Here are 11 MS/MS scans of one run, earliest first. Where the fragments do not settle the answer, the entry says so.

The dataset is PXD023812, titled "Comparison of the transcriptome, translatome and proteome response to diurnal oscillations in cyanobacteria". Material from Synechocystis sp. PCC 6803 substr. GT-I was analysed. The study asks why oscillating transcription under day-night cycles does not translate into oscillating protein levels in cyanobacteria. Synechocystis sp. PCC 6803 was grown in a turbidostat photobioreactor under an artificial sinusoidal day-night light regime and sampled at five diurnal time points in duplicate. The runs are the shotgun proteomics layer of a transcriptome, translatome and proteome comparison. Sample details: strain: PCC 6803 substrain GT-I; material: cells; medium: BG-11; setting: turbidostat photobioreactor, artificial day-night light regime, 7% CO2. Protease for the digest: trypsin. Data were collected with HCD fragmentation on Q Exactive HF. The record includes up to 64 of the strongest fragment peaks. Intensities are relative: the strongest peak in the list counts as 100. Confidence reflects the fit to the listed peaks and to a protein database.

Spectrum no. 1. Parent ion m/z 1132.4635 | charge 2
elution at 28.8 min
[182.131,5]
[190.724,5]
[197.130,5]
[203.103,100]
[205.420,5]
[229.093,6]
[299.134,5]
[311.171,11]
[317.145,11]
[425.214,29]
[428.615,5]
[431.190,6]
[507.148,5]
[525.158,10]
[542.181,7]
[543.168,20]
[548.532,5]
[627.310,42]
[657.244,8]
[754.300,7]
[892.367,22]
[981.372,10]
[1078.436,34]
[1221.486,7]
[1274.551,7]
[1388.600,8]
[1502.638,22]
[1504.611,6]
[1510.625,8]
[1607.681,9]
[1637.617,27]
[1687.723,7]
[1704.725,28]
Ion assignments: 203.103 -> y2; 317.145 -> y3; 431.190 -> y4; 627.310 -> y6; 1510.625 -> y15; 1607.681 -> y16; 1704.725 -> y17; 657.244 -> b7; 754.300 -> b8; 1637.617 -> b17; 299.134 -> y3-H2O; 1687.723 -> y17-NH3; 542.181 -> b6-H2O; 543.168 -> b6-NH3; 197.130 -> internal-PV; 229.093 -> internal-NN; 311.171 -> internal-PVN; 425.214 -> internal-PVNN
Candidates, best first:
* GEGDSNPPPPSGEDN[Deamidated]GEPVNNPS	leaning

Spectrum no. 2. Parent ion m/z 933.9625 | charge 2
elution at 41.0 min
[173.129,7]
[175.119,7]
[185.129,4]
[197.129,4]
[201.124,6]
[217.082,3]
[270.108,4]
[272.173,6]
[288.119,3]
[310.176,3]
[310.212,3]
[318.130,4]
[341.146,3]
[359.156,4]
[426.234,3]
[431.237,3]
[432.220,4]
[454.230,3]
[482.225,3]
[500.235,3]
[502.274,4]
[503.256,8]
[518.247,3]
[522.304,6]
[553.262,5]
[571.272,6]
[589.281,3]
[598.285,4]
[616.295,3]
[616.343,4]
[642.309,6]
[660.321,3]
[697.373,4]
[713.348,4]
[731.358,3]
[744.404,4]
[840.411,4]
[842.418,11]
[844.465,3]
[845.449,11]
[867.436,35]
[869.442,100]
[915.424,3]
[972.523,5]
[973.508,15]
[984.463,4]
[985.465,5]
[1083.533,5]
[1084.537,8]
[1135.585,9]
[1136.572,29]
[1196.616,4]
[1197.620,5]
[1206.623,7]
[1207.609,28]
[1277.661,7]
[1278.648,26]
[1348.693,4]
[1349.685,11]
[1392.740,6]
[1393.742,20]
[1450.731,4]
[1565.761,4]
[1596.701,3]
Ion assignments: 175.119 -> y1; 432.220 -> y3; 503.256 -> y4; 616.343 -> y5; 744.404 -> y6; 845.449 -> y7; 973.508 -> y8; 1136.572 -> y9; 1207.609 -> y10; 1278.648 -> y11; 1349.685 -> y12; 1450.731 -> y13; 1565.761 -> y14; 201.124 -> b2; 518.247 -> b5; 589.281 -> b6; 660.321 -> b7; 731.358 -> b8; 500.235 -> b5-H2O; 571.272 -> b6-H2O; 642.309 -> b7-H2O; 713.348 -> b8-H2O; 173.129 -> a2; 270.108 -> internal-DTA-H2O; 288.119 -> internal-DTA; 318.130 -> internal-TDT; 359.156 -> internal-DTAA
Candidates, best first:
* SLTDTAAAYQTQLAQQ[Deamidated]R	tentative
* SLTDTAAAYQTQLAQ[Deamidated]QR	tentative
Positional isomers that this scan does not fully resolve.

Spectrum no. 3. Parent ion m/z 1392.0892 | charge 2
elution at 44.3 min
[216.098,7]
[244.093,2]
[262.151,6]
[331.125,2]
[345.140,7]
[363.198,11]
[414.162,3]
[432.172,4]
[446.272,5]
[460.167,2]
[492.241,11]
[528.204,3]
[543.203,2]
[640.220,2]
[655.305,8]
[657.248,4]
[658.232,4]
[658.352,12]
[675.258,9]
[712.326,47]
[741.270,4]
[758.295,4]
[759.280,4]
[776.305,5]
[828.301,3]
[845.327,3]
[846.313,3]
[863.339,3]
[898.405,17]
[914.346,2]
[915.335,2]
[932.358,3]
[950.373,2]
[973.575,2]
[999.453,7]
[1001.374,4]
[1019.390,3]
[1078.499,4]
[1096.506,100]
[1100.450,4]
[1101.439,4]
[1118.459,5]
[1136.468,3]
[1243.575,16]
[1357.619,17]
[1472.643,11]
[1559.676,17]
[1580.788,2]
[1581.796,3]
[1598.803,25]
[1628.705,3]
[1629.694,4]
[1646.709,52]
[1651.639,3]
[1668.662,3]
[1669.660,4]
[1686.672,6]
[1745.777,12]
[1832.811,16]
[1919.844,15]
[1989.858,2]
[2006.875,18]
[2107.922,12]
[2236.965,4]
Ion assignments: 262.151 -> y2; 363.198 -> y3; 492.241 -> y4; 655.305 -> y5; 712.326 -> y6; 898.405 -> y7; 999.453 -> y8; 1096.506 -> y9; 1243.575 -> y10; 1357.619 -> y11; 1472.643 -> y12; 1559.676 -> y13; 1646.709 -> y14; 1745.777 -> y15; 1832.811 -> y16; 1919.844 -> y17; 2006.875 -> y18; 2107.922 -> y19; 2236.965 -> y20; 216.098 -> b2; 345.140 -> b3; 432.172 -> b4; 675.258 -> b6; 776.305 -> b7; 863.339 -> b8; 950.373 -> b9; 1136.468 -> b11; 1686.672 -> b16; 1078.499 -> y9-H2O; 1628.705 -> y14-H2O; 1629.694 -> y14-NH3; 1989.858 -> y18-NH3; 414.162 -> b4-H2O; 528.204 -> b5-H2O; 657.248 -> b6-H2O; 658.232 -> b6-NH3; 758.295 -> b7-H2O; 759.280 -> b7-NH3; 845.327 -> b8-H2O; 846.313 -> b8-NH3; 932.358 -> b9-H2O; 1019.390 -> b10-H2O; 1118.459 -> b11-H2O; 1668.662 -> b16-H2O; 1669.660 -> b16-NH3; 244.093 -> internal-NE; 331.125 -> internal-ESN; 460.167 -> internal-ESNE
Candidates, best first:
* SQESNETSSSVSSDNFPTWGYETSR isolated at M+1	confident

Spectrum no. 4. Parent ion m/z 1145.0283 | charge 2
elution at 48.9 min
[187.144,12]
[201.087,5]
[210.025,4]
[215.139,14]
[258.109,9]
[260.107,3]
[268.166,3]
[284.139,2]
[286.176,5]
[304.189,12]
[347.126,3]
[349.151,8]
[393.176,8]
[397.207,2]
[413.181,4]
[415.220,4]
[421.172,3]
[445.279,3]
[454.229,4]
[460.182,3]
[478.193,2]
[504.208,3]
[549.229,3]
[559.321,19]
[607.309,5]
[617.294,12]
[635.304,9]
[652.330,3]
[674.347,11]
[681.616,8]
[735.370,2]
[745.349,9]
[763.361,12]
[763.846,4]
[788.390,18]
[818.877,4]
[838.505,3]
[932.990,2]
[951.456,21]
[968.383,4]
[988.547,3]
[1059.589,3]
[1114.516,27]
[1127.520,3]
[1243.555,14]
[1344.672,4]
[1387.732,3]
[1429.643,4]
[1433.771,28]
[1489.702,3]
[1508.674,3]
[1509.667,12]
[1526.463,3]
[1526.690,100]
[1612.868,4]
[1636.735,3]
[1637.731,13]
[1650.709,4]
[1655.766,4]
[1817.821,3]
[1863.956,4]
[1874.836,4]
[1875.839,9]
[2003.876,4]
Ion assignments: 445.279 -> y4; 559.321 -> y5; 674.347 -> y6; 788.390 -> y7; 951.456 -> y8; 1114.516 -> y9; 1243.555 -> y10; 1429.643 -> y11; 1526.690 -> y12; 763.846 -> y12(2+); 1817.821 -> y14; 1874.836 -> y15; 2003.876 -> y16; 215.139 -> b2; 286.176 -> b3; 415.220 -> b4; 635.304 -> b6; 763.361 -> b7; 1508.674 -> y12-H2O; 1509.667 -> y12-NH3; 1636.735 -> y13-H2O; 1637.731 -> y13-NH3; 818.877 -> y13-H2O(2+); 268.166 -> b3-H2O; 397.207 -> b4-H2O; 454.229 -> b5-H2O; 617.294 -> b6-H2O; 745.349 -> b7-H2O; 187.144 -> a2; 607.309 -> a6; 735.370 -> a7; 201.087 -> internal-AE; 258.109 -> internal-AEG; 284.139 -> internal-PW; 349.151 -> internal-GYQ; 413.181 -> internal-PWE; 421.172 -> internal-AEGY; 478.193 -> internal-EGYQ; 1875.839 -> y15 13C
Candidates, best first:
* TLAEGYQPWEYYNN[Deamidated]NANLK	fairly confident

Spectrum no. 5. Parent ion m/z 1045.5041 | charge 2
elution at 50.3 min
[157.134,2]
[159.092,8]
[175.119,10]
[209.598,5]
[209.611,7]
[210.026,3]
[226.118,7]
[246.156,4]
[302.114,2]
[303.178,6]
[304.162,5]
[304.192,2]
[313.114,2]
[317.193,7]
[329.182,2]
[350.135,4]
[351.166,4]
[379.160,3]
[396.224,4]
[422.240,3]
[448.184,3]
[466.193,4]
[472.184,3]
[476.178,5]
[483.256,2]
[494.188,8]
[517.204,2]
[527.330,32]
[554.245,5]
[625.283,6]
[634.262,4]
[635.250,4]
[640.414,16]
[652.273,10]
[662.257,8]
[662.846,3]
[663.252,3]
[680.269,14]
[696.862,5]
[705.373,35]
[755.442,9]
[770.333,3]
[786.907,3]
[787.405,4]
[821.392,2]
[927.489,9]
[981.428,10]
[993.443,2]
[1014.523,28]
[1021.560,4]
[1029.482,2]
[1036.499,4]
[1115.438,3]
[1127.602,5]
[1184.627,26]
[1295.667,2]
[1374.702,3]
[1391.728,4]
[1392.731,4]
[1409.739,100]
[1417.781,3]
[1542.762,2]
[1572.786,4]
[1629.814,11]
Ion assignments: 175.119 -> y1; 246.156 -> y2; 317.193 -> y3; 527.330 -> y5; 640.414 -> y6; 755.442 -> y7; 927.489 -> y9; 1014.523 -> y10; 1127.602 -> y11; 1184.627 -> y12; 1409.739 -> y14; 705.373 -> y14(2+); 786.907 -> y15(2+); 1629.814 -> y16; 302.114 -> b2; 517.204 -> b5; 680.269 -> b6; 1295.667 -> y13-NH3; 1391.728 -> y14-H2O; 696.862 -> y14-NH3(2+); 662.257 -> b6-H2O; 652.273 -> a6; 1036.499 -> precursor-NH3(2+); 226.118 -> internal-PQ; 379.160 -> internal-GTGY; 396.224 -> internal-PQGL; 483.256 -> internal-PQGLS; 159.092 -> immonium W; 787.405 -> y15(2+) 13C; 1392.731 -> y14-H2O 13C
Candidates, best first:
* WDGTGYPQGLSGDDIPIAAR isolated at M+1	confident

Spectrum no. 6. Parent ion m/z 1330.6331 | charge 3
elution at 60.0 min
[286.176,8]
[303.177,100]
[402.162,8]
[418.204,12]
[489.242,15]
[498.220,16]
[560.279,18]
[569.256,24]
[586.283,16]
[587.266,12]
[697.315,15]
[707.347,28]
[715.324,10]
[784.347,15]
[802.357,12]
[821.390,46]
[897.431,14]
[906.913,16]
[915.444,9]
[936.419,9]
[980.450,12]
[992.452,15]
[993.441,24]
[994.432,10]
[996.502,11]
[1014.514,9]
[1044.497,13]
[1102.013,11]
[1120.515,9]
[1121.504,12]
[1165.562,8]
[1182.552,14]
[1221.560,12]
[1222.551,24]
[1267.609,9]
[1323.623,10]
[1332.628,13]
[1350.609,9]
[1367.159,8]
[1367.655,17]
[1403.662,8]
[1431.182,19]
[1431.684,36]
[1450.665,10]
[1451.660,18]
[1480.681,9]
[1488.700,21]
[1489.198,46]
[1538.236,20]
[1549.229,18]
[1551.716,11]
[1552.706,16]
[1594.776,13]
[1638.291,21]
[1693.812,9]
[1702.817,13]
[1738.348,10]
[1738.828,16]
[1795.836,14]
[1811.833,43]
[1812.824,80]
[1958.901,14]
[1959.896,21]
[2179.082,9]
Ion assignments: 303.177 -> y2; 418.204 -> y3; 489.242 -> y4; 560.279 -> y5; 707.347 -> y6; 821.390 -> y7; 936.419 -> y8; 993.441 -> y9; 1121.504 -> y10; 1222.551 -> y11; 1350.609 -> y12; 1451.660 -> y13; 1552.706 -> y14; 1812.824 -> y16; 906.913 -> y16(2+); 1959.896 -> y17; 980.450 -> y17(2+); 1044.497 -> y18(2+); 1367.655 -> y24(2+); 1431.684 -> y26(2+); 1488.700 -> y27(2+); 1538.236 -> y28(2+); 1594.776 -> y29(2+); 1638.291 -> y30(2+); 1702.817 -> y31(2+); 1738.348 -> y32(2+); 286.176 -> b3; 586.283 -> b6; 715.324 -> b7; 802.357 -> b8; 915.444 -> b9; 1014.514 -> b10; 1323.623 -> y23-NH3(2+); 1693.812 -> y31-H2O(2+); 498.220 -> b5-NH3; 569.256 -> b6-NH3; 697.315 -> b7-H2O; 784.347 -> b8-H2O; 897.431 -> b9-H2O; 996.502 -> b10-H2O; 402.162 -> internal-TDNA; 1489.198 -> y27(2+) 13C
Candidates, best first:
* ALTDNAQ[Deamidated]SLVNGAAQAVYNKFPYTTQTQGN[Deamidated]NFAADQR	leaning
* ALTDN[Deamidated]AQSLVNGAAQAVYNKFPYTTQTQGN[Deamidated]NFAADQR	doubtful
Positional isomers that this scan does not fully resolve.

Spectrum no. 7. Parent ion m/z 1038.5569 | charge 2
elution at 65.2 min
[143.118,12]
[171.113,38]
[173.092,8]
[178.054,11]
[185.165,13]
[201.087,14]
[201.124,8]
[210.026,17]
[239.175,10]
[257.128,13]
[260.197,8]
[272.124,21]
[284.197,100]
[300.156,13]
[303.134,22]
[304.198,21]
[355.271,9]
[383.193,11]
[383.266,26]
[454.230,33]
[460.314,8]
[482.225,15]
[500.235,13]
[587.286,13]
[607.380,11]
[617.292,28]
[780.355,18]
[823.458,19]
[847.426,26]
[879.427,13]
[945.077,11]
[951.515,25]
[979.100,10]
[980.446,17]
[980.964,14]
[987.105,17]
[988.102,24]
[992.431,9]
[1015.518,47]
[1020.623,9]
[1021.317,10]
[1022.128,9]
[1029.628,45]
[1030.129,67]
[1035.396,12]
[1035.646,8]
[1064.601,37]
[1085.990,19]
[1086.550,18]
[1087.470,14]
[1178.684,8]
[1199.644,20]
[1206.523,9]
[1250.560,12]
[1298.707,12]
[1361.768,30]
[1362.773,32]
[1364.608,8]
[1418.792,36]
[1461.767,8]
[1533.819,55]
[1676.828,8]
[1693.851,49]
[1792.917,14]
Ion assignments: 260.197 -> y2; 460.314 -> y4; 607.380 -> y5; 823.458 -> y7; 951.515 -> y8; 1064.601 -> y9; 1361.768 -> y12; 1418.792 -> y13; 1533.819 -> y14; 1693.851 -> y15; 847.426 -> y15(2+); 1792.917 -> y16; 171.113 -> b2; 284.197 -> b3; 383.266 -> b4; 355.271 -> y3-H2O; 1676.828 -> y15-NH3; 143.118 -> a2; 1362.773 -> y12 13C
Candidates, best first:
* AVIVC[Carbamidomethyl]N[Deamidated]GPSLLQTDFSLLK	confident

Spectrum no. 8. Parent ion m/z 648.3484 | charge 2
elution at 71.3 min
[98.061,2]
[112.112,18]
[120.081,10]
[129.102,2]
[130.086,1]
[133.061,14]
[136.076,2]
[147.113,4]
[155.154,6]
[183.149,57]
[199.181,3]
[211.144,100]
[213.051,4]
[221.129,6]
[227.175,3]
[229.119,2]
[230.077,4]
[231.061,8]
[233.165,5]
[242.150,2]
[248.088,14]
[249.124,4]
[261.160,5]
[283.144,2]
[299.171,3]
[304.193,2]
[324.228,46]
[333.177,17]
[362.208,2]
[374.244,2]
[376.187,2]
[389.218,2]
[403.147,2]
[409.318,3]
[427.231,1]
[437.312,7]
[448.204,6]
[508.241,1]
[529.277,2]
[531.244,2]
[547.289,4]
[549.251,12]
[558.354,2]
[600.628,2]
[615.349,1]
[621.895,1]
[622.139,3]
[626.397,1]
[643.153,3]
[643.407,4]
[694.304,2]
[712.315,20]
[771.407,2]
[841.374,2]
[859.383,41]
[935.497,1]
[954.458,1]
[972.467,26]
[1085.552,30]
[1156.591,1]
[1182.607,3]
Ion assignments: 147.113 -> y1; 333.177 -> y3; 448.204 -> y4; 549.251 -> y5; 712.315 -> y6; 859.383 -> y7; 972.467 -> y8; 1085.552 -> y9; 1156.591 -> y10; 211.144 -> b2; 324.228 -> b3; 437.312 -> b4; 129.102 -> y1-H2O; 130.086 -> y1-NH3; 531.244 -> y5-H2O; 694.304 -> y6-H2O; 841.374 -> y7-H2O; 954.458 -> y8-H2O; 112.112 -> a1; 183.149 -> a2; 409.318 -> a4; 199.181 -> internal-LL-CO; 227.175 -> internal-LL; 233.165 -> internal-LF-CO; 261.160 -> internal-LF; 374.244 -> internal-LLF; 403.147 -> internal-TDGE; 120.081 -> immonium F; 136.076 -> immonium Y
Candidates, best first:
* [Delta:H(2)C(2)]-IALLFYTDGEK	fairly confident

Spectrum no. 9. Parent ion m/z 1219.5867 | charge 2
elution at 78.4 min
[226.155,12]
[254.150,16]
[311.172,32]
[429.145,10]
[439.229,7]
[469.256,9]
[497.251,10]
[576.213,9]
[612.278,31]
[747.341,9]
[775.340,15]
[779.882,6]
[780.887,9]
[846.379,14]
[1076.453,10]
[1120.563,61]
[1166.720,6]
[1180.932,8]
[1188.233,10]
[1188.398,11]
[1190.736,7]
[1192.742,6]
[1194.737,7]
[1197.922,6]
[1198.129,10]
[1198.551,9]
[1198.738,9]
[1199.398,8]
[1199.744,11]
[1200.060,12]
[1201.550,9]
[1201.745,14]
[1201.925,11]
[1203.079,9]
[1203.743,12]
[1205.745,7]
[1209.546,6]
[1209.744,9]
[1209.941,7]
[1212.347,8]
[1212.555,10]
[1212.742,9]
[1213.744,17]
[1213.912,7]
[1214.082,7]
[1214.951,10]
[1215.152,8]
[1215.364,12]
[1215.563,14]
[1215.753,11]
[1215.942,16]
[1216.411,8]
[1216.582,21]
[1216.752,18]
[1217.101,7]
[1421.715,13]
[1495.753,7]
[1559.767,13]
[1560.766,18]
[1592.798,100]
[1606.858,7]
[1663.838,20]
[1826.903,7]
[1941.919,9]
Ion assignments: 439.229 -> y3; 1120.563 -> y9; 1495.753 -> y12; 1592.798 -> y13; 1663.838 -> y14; 1826.903 -> y15; 1941.919 -> y16; 254.150 -> b2; 311.172 -> b3; 497.251 -> b4; 612.278 -> b5; 775.340 -> b6; 846.379 -> b7; 226.155 -> a2; 469.256 -> a4
Candidates, best first:
* [Delta:H(2)C(2)]-NLGWDYAPFEVPQEVLDYTR	tentative

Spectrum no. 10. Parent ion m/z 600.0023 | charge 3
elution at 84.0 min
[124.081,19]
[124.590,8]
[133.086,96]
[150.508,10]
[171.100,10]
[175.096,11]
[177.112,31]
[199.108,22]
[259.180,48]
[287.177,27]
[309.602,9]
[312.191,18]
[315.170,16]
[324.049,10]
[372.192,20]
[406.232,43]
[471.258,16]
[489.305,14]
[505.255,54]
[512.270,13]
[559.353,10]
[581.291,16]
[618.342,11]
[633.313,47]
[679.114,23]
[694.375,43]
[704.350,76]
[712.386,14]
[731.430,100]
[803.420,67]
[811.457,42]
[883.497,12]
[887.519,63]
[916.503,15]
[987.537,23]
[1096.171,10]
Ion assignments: 505.255 -> y4; 633.313 -> y5; 704.350 -> y6; 803.420 -> y7; 916.503 -> y8; 987.537 -> y9; 199.108 -> b2; 312.191 -> b3; 512.270 -> b5; 712.386 -> b7; 811.457 -> b8; 581.291 -> b6-H2O; 694.375 -> b7-H2O
Candidates, best first:
* [Delta:H(2)C(2)]-TAIAESLVAIVAQGLC[Carbamidomethyl]R	leaning

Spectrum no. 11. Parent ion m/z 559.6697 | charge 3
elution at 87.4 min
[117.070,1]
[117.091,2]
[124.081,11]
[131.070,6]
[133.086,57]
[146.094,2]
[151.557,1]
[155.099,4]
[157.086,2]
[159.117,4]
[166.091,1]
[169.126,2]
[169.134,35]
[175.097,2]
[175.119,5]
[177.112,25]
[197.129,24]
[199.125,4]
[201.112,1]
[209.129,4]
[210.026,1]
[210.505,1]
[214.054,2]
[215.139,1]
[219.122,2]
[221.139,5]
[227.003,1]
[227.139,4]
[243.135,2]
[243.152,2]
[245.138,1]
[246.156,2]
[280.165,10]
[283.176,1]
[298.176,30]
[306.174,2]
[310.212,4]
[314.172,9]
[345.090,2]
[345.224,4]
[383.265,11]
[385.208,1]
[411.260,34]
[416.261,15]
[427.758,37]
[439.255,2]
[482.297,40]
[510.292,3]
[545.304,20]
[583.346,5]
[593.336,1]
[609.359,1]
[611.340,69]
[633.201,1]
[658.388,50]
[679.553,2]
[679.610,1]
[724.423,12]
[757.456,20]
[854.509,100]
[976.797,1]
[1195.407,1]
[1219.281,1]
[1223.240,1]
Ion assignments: 175.119 -> y1; 246.156 -> y2; 345.224 -> y3; 416.261 -> y4; 545.304 -> y5; 658.388 -> y6; 757.456 -> y7; 854.509 -> y8; 427.758 -> y8(2+); 227.139 -> b2; 298.176 -> b3; 411.260 -> b4; 482.297 -> b5; 611.340 -> b6; 724.423 -> b7; 209.129 -> b2-H2O; 280.165 -> b3-H2O; 383.265 -> a4; 583.346 -> a6; 169.134 -> internal-VP-CO; 197.129 -> internal-VP; 215.139 -> internal-EL-CO; 243.135 -> internal-EL; 310.212 -> internal-LVP; 314.172 -> internal-IAE; 385.208 -> internal-AIAE; 439.255 -> internal-ELVP; 510.292 -> internal-PVLEA; 609.359 -> internal-PVLEAV
Candidates, best first:
* [Delta:H(2)C(2)]-ISAIAELVPVLEAVAR	fairly confident